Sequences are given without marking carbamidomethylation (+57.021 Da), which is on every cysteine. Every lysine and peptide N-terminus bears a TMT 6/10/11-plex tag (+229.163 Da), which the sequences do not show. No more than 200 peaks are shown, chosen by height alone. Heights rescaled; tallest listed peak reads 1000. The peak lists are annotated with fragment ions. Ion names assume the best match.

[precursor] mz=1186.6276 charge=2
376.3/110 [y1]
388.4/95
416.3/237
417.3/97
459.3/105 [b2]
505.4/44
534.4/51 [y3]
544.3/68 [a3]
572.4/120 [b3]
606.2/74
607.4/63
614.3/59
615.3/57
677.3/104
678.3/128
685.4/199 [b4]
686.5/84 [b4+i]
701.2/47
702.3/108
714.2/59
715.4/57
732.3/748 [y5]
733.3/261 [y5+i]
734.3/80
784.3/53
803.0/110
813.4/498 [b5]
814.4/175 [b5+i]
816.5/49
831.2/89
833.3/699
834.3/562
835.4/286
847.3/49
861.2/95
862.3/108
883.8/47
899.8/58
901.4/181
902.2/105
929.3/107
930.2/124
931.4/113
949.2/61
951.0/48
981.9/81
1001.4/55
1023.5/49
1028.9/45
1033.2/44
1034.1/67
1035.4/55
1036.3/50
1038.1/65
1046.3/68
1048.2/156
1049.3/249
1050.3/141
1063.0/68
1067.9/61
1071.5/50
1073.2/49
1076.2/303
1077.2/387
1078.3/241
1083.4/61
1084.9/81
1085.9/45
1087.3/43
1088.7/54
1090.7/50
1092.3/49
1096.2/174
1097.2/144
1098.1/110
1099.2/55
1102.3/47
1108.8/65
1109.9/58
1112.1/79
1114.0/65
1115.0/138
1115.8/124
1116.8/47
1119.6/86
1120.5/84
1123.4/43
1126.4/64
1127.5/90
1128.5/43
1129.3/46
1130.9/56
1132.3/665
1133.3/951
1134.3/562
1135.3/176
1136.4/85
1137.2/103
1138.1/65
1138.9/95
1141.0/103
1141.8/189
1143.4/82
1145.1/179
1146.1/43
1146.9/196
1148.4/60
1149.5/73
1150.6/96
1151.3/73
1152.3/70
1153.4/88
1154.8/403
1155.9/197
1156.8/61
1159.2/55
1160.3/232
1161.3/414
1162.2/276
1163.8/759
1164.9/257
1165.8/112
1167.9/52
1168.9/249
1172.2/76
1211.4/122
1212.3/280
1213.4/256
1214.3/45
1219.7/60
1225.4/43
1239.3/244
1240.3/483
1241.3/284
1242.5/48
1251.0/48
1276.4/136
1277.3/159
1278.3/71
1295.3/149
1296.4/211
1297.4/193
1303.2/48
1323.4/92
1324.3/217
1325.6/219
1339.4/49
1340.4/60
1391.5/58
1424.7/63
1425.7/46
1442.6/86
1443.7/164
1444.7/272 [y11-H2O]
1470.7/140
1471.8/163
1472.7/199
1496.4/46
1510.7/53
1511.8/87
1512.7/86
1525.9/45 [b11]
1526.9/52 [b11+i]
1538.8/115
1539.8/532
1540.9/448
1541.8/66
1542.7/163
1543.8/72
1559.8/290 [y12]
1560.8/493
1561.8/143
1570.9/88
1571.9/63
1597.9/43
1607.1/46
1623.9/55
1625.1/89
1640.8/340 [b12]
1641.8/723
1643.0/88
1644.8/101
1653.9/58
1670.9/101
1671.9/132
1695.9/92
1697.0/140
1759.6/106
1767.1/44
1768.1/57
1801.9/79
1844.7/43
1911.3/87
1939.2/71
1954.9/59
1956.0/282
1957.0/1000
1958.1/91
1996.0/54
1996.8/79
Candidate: TQLLQPADENWDPTGTK - 90%
Monoisotopic mass: 2371.2425 Da
Explained intensity: 12%
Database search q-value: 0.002
Measured neutral mass: 2371.241 Da
Order taken from the database: T1-Q2, P6-W11, P13-T14, G15-T16

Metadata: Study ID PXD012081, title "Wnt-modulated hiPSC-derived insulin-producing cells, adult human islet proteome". The sample was obtained from Homo sapiens. Experimental condition: run type: fraction series; material: hiPSC-derived pancreatic endocrine cells and adult pancreatic islets (mixed in TMT pool); extract: basic pH reversed-phase peptide fraction. Digestion of the proteins employed trypsin. Run on Orbitrap Fusion, fragmented with CID. MS2 resolution: low (0.5 m/z tolerance).